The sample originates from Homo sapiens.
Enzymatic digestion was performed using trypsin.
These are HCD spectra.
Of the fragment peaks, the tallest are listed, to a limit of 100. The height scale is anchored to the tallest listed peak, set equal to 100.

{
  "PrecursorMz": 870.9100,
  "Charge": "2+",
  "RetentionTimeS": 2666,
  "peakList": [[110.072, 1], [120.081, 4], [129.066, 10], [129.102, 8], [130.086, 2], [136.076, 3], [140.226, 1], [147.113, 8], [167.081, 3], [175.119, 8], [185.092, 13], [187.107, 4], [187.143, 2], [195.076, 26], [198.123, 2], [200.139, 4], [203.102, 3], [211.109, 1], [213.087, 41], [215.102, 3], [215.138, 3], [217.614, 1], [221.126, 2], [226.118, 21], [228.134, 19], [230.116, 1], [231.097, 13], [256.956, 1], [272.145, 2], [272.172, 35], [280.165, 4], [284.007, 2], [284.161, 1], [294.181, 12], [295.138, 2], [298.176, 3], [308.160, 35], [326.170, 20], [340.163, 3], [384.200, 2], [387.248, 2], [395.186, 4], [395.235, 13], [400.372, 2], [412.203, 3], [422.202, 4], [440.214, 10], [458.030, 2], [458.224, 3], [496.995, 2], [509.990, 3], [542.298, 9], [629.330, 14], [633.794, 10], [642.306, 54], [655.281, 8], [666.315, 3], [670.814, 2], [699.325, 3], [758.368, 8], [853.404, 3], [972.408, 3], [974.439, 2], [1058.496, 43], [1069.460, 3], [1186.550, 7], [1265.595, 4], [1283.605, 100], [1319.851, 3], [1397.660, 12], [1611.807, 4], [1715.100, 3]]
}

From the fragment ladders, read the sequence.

Precursor m/z 870.9100 at 2+ works out to 1739.805 Da neutral mass.

y-ion ladder, read starting at the C-terminus, from H2O plus a proton (19.018):
y1 147.113: +128.095 = K
y2 294.181: +147.068 = F
y3 395.235: +101.054 = T
y4 542.298: +147.063 = F
y5 629.330: +87.032 = S
y6 758.368: +129.038 = E
y8 1058.496: +300.128 = perhaps H + Y, or N + W (order unknown)
y9 1186.550: +128.054 = Q
y10 1283.605: +97.055 = P
y11 1397.660: +114.055 = N
Delta (MH+ - last y): 343.15 = unidentified residues

The b series goes from the N-terminus, and its starting value is a proton (1.007):
b2 231.097: +230.090 = perhaps E + T, or M + V (order unknown)
b4 458.224: +227.127 = perhaps A + R, or L/I + N, or Q + V (order unknown)

Joining the ladders at b 231.097 and y 1397.660: 113.06 = L/I

Putting the steps together: <230.090>LNPQ<300.128>ESFTFK. This is not a full sequence. Any L could be I.

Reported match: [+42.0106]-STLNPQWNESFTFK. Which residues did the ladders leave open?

[+42.0106]-ST accounts for the 230.090 gap (calc. 230.090).
WN accounts for the 300.128 gap (calc. 300.122).
Its calculated mass is 1739.816 Da, and the precursor gives 1739.805.

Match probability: 90%
Fragment ions: 120.081 [F immonium], 129.102 [y1-H2O], 130.086 [y1-NH3], 147.113 [y1], 187.143 [internal-TL-CO], 198.123 [internal-PQ-CO], 200.139 [internal-LN-CO], 203.102 [a2], 213.087 [b2-H2O], 215.138 [internal-TL], 226.118 [internal-PQ], 228.134 [internal-LN], 231.097 [b2], 294.181 [y2], 326.170 [b3-H2O], 340.163 [internal-NPQ], 395.235 [y3], 440.214 [b4-H2O], 458.224 [b4], 542.298 [y4], 629.330 [y5], 633.794 [y10-NH3^2], 642.306 [y10^2], 655.281 [internal-PQWNE], 666.315 [b6-NH3], 699.325 [y11^2], 758.368 [y6], 1058.496 [y8], 1186.550 [y9], 1265.595 [y10-H2O], 1283.605 [y10], 1397.660 [y11]